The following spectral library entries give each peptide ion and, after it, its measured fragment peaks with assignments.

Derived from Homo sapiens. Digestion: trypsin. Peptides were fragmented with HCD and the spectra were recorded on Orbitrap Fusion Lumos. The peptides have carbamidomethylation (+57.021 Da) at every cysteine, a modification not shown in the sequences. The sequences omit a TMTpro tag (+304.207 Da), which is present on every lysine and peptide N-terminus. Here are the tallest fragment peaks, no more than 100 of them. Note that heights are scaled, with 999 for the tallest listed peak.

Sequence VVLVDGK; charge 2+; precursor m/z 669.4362
110.071 39
114.091 110
115.088 29
149.538 31
155.162 35
156.076 27
174.153 40
178.166 32
178.404 999
178.411 943
179.170 35
199.783 33
230.170 313
232.176 105
233.180 112
233.187 29
245.250 27
248.194 33
288.203 50
304.229 34
305.214 290 cleaved tag
376.287 391 a1+
388.288 92
392.246 81
404.282 950 b1+
418.298 37
451.320 257 y1+
475.356 28 a2+
503.351 468 b2+
508.341 737 y2+
511.316 31
522.358 90
538.351 43
599.387 42
616.435 388 b3+
617.439 393
623.368 371 y3+
643.415 35
651.401 53
658.389 34
660.889 46
660.932 79
687.386 77
689.454 32
715.503 194 b4+
716.507 292
722.437 234 y4+
723.440 268
738.448 28
774.452 29
778.466 31
799.471 30
800.478 44
812.481 37
815.425 39
816.429 117
830.530 306 b5+
831.534 598
835.521 174 y5+
836.523 400
887.467 43
888.468 90
888.556 34
906.563 65
917.574 29
922.552 37
929.479 66
934.589 199 y6+
935.592 529
946.472 30
946.538 44
947.546 66
979.114 30
979.557 27
1033.572 46
1034.573 66
1034.659 128
1106.607 68
1106.692 38
1109.616 48
1109.704 88
1159.724 36
1160.451 31
1160.625 37
1163.726 51
1165.728 44
1166.731 56
1176.649 102
1176.739 247
1177.643 326
1177.733 646
1178.641 345
1178.730 758
1180.648 116
1181.652 188
1181.740 550
1182.656 236
1183.658 289
1183.747 727
1197.774 46
Estimated probability: 99%

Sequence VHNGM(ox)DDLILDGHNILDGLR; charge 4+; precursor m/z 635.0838
110.071 999 H immonium
120.081 92
136.076 78
167.092 126 int(GH-CO)
175.119 220 y1+
178.404 679
178.410 940
195.087 128 int(GH)
199.180 56
201.123 67
230.170 53
252.109 109 int(HN)
257.177 72
271.175 290 b2++
279.688 47
305.214 105 cleaved tag
309.130 63 int(HNG)
314.199 69
328.196 381 b3++
338.719 62
344.145 59 int(DDL)
345.224 971 y3+
356.707 323 b4++
376.288 148 a1+
395.203 50
398.225 55
404.283 729 b1+
407.723 86
418.298 95
430.224 60 b5++
451.320 400
455.738 90
459.290 65
460.251 218 y4+
468.295 52
469.264 197 y8++
479.225 59 b6-NH3++
480.256 59
487.737 122 b6++
497.775 184 y9++
504.739 159
513.252 455
513.347 80 a2+
522.357 56
531.383 67
536.245 67 b7-H2O++
536.738 281 b7-NH3++
541.342 413 b2+
544.750 49
545.251 915 b7++
555.288 129 y10++
561.281 92
564.404 64
569.794 269
570.624 140
573.335 576 y5+
579.282 67
579.956 55 b13+++
583.319 56
587.796 285
590.964 56
593.280 150 b8-NH3++
596.637 103
601.793 745 b8++
610.572 51
611.830 161 y11++
614.828 57
617.971 106 b14+++
619.083 119 prec-CH4SO++++
619.334 102 prec-CH4SO++++ isotope
626.336 137
630.825 79 prec-NH3++++
631.078 52 prec-NH3++++ isotope
644.338 89
650.326 79
655.386 51 b3+
658.335 223 b9++
668.373 84 y12++
676.431 101
686.418 485 y6+
689.342 47
696.404 53
703.431 48
740.894 50
768.902 52
772.390 99 b11++
782.430 48 y14++
783.435 127 y7-NH3+
800.461 878 y7+
800.901 72 b12++
811.430 73
840.444 72
878.436 62
937.521 128 y8+
994.540 296 y9+
1109.567 374 y10+
1205.630 48 y11-NH3+
1222.652 359 y11+
1335.736 86 y12+
1821.548 83
Estimated probability: 99%

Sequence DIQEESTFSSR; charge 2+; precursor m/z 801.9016
120.081 89 F immonium
158.092 62 y1-NH3+
160.293 27
160.628 24
160.739 25
160.851 30
160.962 20
175.119 190 y1+
178.405 339
178.411 207
230.170 148
232.176 32
233.180 63
241.081 21
245.124 50 y2-NH3+
259.092 26
262.151 47 y2+
305.214 86 cleaved tag
332.156 60 y3-NH3+
348.256 23
349.182 71 y3+
395.716 47
404.283 33
420.241 852 b1+
451.319 52
460.237 48
479.224 51 y4-NH3+
496.251 79 y4+
505.331 39 a2+
533.325 142 b2+
545.272 30
548.372 212
579.287 20 y5-H2O+
597.299 57 y5+
646.336 24
661.383 199 b3+
684.330 360 y6+
711.434 81
712.438 89
762.429 33 a4+
779.887 72
783.887 20
790.426 225 b4+
792.894 251 prec-H2O++
795.363 31 y7-H2O+
813.372 285 y7+
890.405 45
891.408 106
891.475 29 a5+
919.467 194 b5+
942.414 109 y8+
978.508 20 a6+
988.489 50 b6-H2O+
1006.499 91 b6+
1022.469 30
1026.476 24
1027.483 35
1052.462 30 y9-H2O+
1053.454 51 y9-NH3+
1054.467 53
1055.473 70
1070.472 180 y9+
1079.556 21 a7+
1089.536 93 b7-H2O+
1107.546 101 b7+
1165.545 45 y10-H2O+
1181.597 22
1182.491 23
1182.601 90
1183.557 956 y10+
1236.602 33 b8-H2O+
1254.613 42 b8+
1281.560 53
1298.584 88
1341.641 35 b9+
1355.607 36
1370.617 60
1373.628 126
1398.631 33
1401.635 30
1410.648 25
1412.648 31
1423.639 89
1424.635 159
1427.650 80
1428.648 124
1429.648 138
1430.650 156
1440.658 231
1441.656 632
1442.654 836
1445.664 675
1446.667 809
1447.672 999
1469.648 25
1470.649 36
1471.648 53
1473.658 50
1474.661 59
1475.664 61
Estimated probability: 99%

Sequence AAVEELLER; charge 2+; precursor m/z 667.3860
116.071 20
120.081 164
157.109 13 y1-H2O+
158.092 31 y1-NH3+
175.119 402 y1+
178.405 247
178.412 44
187.071 19
204.098 13
207.113 15
215.139 28
217.097 20
226.119 11
230.170 69
232.177 15
233.180 28
241.082 13
243.134 29
259.092 29
269.125 47
287.135 61 y2-NH3+
304.161 51 y2+
305.215 39 cleaved tag
338.204 18
348.257 39 a1+
354.165 10 int(EEL-H2O)
358.161 11 int(VEE)
364.166 22
366.199 24
372.177 16 int(EEL)
376.252 136 b1+
382.208 20
400.219 42 y3-NH3+
402.725 37
417.246 32 y3+
429.198 17 int(AVEE)
434.258 12
447.289 122 b2+
459.268 16
513.303 11 y4-NH3+
518.363 19 a3+
530.330 230 y4+
542.283 14
546.358 127 b3+
563.301 48
641.363 16 y5-H2O+
646.377 11
647.405 15 a4+
655.366 12
658.381 34 prec-H2O++
659.372 184 y5+
662.369 58
675.400 177 b4+
731.390 93
749.401 116
756.388 13
762.408 15
776.448 35 a5+
788.415 51 y6+
804.443 408 b5+
868.473 32
870.467 11
878.459 54
887.482 61 y7+
889.531 27 a6+
896.469 78
899.515 11 b6-H2O+
917.527 246 b6+
958.520 184 y8+
998.512 10
999.515 14
1003.529 11
1004.535 15
1015.541 11
1029.557 68
1030.611 96 b7+
1043.539 13
1083.567 19
1086.578 29
1100.593 16
1101.592 70
1104.601 113
1112.562 15
1154.609 23
1155.603 108
1158.615 29
1159.642 83
1160.621 57
1161.623 91
1171.631 257
1172.628 924
1173.628 999
1176.638 552
1177.642 579
1178.646 920
1199.626 16
1200.623 44
1201.623 54
1202.626 57
1206.639 51
Estimated probability: 99%

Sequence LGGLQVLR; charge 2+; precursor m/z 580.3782
110.956 18
111.067 22
111.070 13
111.401 10
111.513 14
111.624 22
111.735 16
111.738 10
116.071 10
156.113 17
158.092 34 y1-NH3+
175.119 305 y1+
178.408 508
179.170 13
183.113 13
185.164 12
200.139 21
228.134 25 int(GGL)
230.170 117
232.177 26
233.180 46
242.149 16
271.176 66 y2-NH3+
288.202 32 y2+
305.214 87 cleaved tag
309.219 11
323.216 22
356.192 24 int(GGLQ)
370.245 19 y3-NH3+
387.271 21 y3+
388.289 19
390.303 44 a1+
410.239 18
418.298 123 b1+
438.234 21
451.320 94
455.260 19
475.320 30 b2+
498.303 13 y4-NH3+
515.328 20 y4+
532.341 174 b3+
549.336 22
551.844 15
562.352 248
568.347 11
571.370 18 prec-H2O++
617.431 23 a4+
628.413 19 y5+
645.425 148 b4+
677.394 10
679.382 12
685.435 27 y6+
712.418 10
717.438 11
725.429 22 y7-NH3+
734.474 19
742.456 182 y7+
745.489 23 a5+
773.483 315 b5+
809.427 14
810.429 17
825.496 12
844.558 26 a6+
855.537 66
872.551 153 b6+
909.552 14
912.562 20
926.571 10
927.573 59
929.519 13
930.583 101
980.588 27
981.584 110
984.597 37
985.598 48
987.603 86
997.613 212
998.610 724
999.609 999
1002.620 488
1003.624 602
1004.628 869
1026.606 28
1027.604 58
1030.613 45
1031.619 52
1032.620 60
Estimated probability: 99%